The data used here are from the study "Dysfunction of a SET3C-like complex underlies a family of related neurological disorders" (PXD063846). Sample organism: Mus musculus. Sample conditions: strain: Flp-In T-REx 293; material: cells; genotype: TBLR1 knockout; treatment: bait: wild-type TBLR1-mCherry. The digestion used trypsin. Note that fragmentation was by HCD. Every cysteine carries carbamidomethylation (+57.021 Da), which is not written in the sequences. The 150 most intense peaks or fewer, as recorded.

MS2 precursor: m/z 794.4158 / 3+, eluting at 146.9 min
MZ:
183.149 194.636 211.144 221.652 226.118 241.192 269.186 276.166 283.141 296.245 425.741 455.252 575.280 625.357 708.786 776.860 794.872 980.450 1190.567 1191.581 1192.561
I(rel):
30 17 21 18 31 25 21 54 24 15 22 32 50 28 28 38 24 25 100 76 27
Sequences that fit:
1) [Acetyl]-ILEGLGPQVELPLYNQPSDTR (prob. 40%)
Marked peaks: 276.166 is y2, 575.280 is y5, 980.450 is y8, 1190.567 is y10, 269.186 is b2, 455.252 is b4, 625.357 is b6, 241.192 is a2, 183.149 is internal-LP-CO, 211.144 is internal-LP, 226.118 is internal-PQ, 283.141 is internal-GPQ